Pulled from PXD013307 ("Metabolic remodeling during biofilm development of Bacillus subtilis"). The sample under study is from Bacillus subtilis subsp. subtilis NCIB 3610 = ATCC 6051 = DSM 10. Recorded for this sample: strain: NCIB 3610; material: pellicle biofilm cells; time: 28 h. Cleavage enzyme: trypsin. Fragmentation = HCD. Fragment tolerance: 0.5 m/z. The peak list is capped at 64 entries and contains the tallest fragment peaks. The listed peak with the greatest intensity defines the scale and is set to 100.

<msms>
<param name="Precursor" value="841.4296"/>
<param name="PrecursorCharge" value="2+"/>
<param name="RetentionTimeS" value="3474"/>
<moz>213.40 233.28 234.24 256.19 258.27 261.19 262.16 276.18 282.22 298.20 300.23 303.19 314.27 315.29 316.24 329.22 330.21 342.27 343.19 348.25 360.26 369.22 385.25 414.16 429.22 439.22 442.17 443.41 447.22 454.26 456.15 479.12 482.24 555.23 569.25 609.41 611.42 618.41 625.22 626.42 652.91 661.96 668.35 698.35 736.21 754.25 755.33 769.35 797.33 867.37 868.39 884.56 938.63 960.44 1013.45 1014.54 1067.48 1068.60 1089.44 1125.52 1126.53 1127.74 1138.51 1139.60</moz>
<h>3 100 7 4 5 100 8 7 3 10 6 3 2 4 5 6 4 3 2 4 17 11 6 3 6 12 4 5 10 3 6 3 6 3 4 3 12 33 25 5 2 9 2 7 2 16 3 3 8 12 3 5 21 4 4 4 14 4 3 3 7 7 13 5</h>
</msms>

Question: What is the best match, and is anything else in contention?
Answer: FLVSPAEALEWYEK, firm, 99%

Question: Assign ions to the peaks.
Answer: {"276.18": "y2", "439.22": "y3", "625.22": "y4", "754.25": "y5", "867.37": "y6", "938.63": "y7", "1067.48": "y8", "1138.51": "y9", "618.41": "y10++", "661.96": "y11++", "261.19": "b2", "360.26": "b3", "447.22": "b4", "736.21": "y5-H2O", "342.27": "b3-H2O", "429.22": "b4-H2O", "797.33": "b8-H2O", "233.28": "a2", "626.42": "y4 isotope", "755.33": "y5 isotope", "868.39": "y6 isotope", "1068.60": "y8 isotope", "1139.60": "y9 isotope"}

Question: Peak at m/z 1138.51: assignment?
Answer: m/z 1138.51 = y9; the last 9 residues (AEALEWYEK), charge 1+.

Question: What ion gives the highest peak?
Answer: m/z: 233.28 | Ion: a2 | Description: the first 2 residues (FL), charge 1+, minus CO

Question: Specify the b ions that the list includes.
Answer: b2, b3 and b4.

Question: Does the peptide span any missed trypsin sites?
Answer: No.